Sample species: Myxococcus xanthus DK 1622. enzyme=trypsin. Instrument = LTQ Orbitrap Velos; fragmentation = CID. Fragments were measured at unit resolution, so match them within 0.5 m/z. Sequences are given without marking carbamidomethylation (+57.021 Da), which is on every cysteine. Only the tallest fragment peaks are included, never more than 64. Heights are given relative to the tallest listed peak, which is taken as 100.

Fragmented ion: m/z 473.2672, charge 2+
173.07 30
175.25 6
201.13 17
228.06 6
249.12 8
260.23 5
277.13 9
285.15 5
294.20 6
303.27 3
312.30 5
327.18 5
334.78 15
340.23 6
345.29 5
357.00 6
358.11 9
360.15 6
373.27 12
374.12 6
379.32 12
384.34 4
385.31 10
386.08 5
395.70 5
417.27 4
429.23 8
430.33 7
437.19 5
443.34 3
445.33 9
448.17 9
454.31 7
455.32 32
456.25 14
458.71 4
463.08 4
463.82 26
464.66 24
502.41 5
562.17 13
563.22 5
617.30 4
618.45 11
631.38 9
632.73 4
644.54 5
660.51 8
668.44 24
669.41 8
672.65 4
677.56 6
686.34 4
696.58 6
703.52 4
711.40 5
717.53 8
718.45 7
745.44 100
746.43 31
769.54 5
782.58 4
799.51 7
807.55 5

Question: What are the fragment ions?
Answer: 260.23 [y2] | 373.27 [y3] | 502.41 [y4] | 631.38 [y5] | 745.44 [y6] | 201.13 [b2] | 686.34 [b6] | 799.51 [b7] | 668.44 [b6-H2O] | 173.07 [a2] | 746.43 [y6 isotope]

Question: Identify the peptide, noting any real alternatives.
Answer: SLNEELLK, 99%

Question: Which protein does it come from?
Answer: Peptidase, M3 (Thimet oligopeptidase) family (MXAN_7104, Q1CWK6), residues 145 to 152.